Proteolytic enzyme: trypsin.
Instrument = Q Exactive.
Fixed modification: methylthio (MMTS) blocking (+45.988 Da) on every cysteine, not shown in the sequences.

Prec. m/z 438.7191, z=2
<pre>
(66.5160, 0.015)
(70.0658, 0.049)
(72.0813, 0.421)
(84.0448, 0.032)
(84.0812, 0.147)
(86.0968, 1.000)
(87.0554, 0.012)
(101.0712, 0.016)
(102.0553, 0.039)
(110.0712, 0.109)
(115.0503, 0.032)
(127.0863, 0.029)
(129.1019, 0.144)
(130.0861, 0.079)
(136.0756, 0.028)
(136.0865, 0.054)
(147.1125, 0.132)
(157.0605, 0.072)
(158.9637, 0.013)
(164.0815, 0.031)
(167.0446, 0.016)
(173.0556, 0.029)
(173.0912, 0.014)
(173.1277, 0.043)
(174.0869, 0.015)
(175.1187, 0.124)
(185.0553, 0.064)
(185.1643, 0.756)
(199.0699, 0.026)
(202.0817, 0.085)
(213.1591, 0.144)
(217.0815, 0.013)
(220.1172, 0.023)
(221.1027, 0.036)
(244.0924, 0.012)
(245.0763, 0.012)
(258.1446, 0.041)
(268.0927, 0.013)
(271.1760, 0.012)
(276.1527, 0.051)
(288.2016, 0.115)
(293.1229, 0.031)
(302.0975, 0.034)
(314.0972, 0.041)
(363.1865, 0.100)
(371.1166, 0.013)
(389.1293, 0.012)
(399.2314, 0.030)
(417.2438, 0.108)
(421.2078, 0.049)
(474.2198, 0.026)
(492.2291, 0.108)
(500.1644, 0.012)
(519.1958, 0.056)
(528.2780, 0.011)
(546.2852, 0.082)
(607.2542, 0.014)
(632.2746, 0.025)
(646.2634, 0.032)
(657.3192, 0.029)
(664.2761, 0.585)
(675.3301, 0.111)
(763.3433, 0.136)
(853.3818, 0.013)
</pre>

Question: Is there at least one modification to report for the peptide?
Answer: No, nothing to report.

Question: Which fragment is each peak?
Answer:
86.0968 → imm L/I
185.1643 → a2
664.2761 → y6
72.0813 → imm V
84.0812 → imm K-NH3
213.1591 → b2
129.1019 → y1-H2O
763.3433 → y7
147.1125 → y1
492.2291 → y4
363.1865 → y3
130.0861 → y1-NH3
276.1527 → y2
258.1446 → y2-H2O
102.0553 → imm E
302.0975 → internal GDE
84.0448 → imm E-H2O
646.2634 → y6-H2O
173.0556 → internal GD
474.2198 → y4-H2O
199.0699 → internal ES-H2O
607.2542 → y5
217.0815 → internal ES
245.0763 → internal DE
389.1293 → internal GDES

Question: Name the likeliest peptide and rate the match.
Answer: LVGDESEK, 99%

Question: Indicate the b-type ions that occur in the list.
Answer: b2.

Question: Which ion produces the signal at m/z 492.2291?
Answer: m/z 492.2291 is y4: the last 4 residues (ESEK), charge 1+.

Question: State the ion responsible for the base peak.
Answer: Ion: imm L/I. m/z: 86.0968. Corresponds to the immonium ion of leucine or isoleucine.

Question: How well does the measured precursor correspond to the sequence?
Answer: The m/z calculates to 438.7191, so the error is 0.0 ppm.